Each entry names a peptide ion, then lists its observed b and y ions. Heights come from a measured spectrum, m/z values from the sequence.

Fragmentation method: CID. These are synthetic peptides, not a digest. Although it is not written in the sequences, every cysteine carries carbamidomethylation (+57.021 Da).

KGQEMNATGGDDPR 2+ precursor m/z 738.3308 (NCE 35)
272.172 55 y2
387.199 1 y3
616.269 1 y6
674.283 1 y13(2+)
717.316 2 y7
788.353 1 y8
902.396 1 y9
1033.437 2 y10
1089.463 5 b11
1204.490 100 b12
1347.559 2 y13

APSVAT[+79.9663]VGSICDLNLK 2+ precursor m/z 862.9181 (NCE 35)
260.197 1 y2
355.198 7 b4
374.240 4 y3
426.235 4 b5
481.752 2 y8(2+)
487.324 10 y4
510.263 2 y9(2+)
602.351 6 y5
607.249 3 b6
650.304 3 y11(2+)
685.823 3 y12(2+)
706.317 8 b7
735.357 5 y13(2+)
762.381 19 y6
763.339 9 b8
778.873 10 y14(2+)
827.400 11 y15(2+)
850.371 6 b9
875.466 6 y7
962.498 7 y8
963.455 7 b10
1019.519 100 y9
1118.587 12 y10
1123.485 1 b11
1238.512 4 b12
1299.601 5 y11
1351.596 1 b13
1370.639 4 y12
1465.639 1 b14
1469.707 1 y13
1556.739 2 y14
1578.723 2 b15

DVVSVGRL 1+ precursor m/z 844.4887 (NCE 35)
314.171 2 b3
401.203 3 b4
444.293 2 y4
500.271 2 b5
531.325 2 y5
630.393 3 y6
713.394 16 b7
729.462 100 y7

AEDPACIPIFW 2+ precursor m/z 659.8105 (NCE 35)
205.097 5 y1
316.114 3 b3
352.166 20 y2
465.250 1 y3
484.204 6 b5
562.302 100 y4
644.234 41 b6
675.386 45 y5
757.319 100 b7
835.417 6 y6
854.371 1 b8
967.455 23 b9
1003.507 3 y8
1114.524 17 b10

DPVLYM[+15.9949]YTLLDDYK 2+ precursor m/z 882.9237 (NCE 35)
310.176 12 y2
312.155 24 b3
425.239 35 b4
540.230 39 y4
588.303 22 b5
589.276 6 y9(2+)
653.314 30 y5
727.350 9 y11(2+)
735.338 20 b6
766.398 22 y6
776.884 18 y12(2+)
825.410 21 y13(2+)
867.446 52 y7
898.401 11 b7
999.449 14 b8
1030.509 35 y8
1112.533 16 b9
1177.545 44 y9
1225.617 31 b10
1340.644 100 b11
1453.692 41 y11
1455.671 15 b12
1552.760 3 y12
1618.734 7 b13

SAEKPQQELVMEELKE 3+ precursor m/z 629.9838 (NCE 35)
276.155 4 y2
288.119 2 b3
389.239 4 y3
416.214 5 b4
439.220 1 y7(2+)
449.717 3 b8(2+)
506.259 10 b9(2+)
513.267 2 b5
518.282 2 y4
555.793 16 b10(2+)
621.313 6 b11(2+)
647.325 5 y5
685.835 3 b12(2+)
750.356 7 b13(2+)
769.384 2 b7
778.365 10 y6
806.898 40 b14(2+)
870.945 100 b15(2+)
877.434 4 y7
990.518 1 y8
1011.511 2 b9
1110.579 1 b10

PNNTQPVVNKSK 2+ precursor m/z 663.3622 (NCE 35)
212.103 9 b2
234.145 7 y2
326.146 5 b3
427.194 18 b4
476.283 23 y4
500.793 2 y9(2+)
557.814 12 y10(2+)
575.351 21 y5
590.309 20 b11(2+)
614.836 23 y11(2+)
652.305 32 b6
674.420 4 y6
751.373 20 b7
771.472 100 y7
899.531 23 y8
964.485 5 b9
1092.580 12 b10
1114.621 14 y10
1179.612 12 b11
1228.664 14 y11

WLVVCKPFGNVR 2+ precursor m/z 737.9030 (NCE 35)
300.171 23 b2
388.230 4 y3
399.239 19 b3
409.238 2 y7(2+)
445.252 3 y4
489.253 7 y8(2+)
498.307 4 b4
515.781 1 b8(2+)
538.787 16 y9(2+)
588.321 52 y10(2+)
592.320 5 y5
644.863 11 y11(2+)
650.847 1 b11(2+)
658.338 7 b5
689.373 100 y6
786.433 6 b6
817.468 28 y7
977.499 54 y8
1030.554 1 b8
1076.567 40 y9
1175.635 18 y10
1300.687 3 b11